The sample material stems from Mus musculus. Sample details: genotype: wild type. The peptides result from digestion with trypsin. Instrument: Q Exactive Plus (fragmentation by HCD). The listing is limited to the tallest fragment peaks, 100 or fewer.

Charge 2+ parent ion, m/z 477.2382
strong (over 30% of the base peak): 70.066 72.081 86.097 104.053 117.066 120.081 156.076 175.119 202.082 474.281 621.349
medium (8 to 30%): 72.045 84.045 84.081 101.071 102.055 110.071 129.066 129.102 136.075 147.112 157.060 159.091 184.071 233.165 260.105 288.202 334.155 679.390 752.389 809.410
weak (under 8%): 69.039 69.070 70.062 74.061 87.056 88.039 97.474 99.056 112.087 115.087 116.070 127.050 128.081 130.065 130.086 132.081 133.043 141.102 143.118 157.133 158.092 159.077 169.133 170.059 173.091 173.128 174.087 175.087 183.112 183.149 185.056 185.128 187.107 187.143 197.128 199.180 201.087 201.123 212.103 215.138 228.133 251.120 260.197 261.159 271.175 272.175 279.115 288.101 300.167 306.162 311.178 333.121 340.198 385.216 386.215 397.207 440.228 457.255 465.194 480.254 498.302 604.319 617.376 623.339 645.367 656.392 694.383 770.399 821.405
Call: [+57.0215]-SGMFWLR
Conf.: 90%
Also possible: none in contention
Theoretical neutral mass: 952.4589 Da
Precursor error: +3.1 ppm
Matched intensity: 57%
Observed mass: 952.462 Da
Fragment assignments: 175.12: y1 +R, 288.20: y2 +L, 474.28: y3 +W, 621.35: y4 +F, 311.18: y4^2, 752.39: y5 +M, 809.41: y6 +G, 202.08: b2 +[+57.0215]-SG, 333.12: b3 +M, 158.09: y1-17, 271.18: y2-17, 457.26: y3-17, 604.32: y4-17, 184.07: b2-18, 117.07: a1, 174.09: a2, 251.12: MF-28 internal, 272.18: WL-28 internal, 279.12: MF internal, 300.17: WL internal, 306.16: FW-28 internal, 334.16: FW internal, 465.19: MFW internal, 86.10: imm. L/I, 104.05: imm. M, 112.09: imm. R-17, 120.08: imm. F, 159.09: imm. W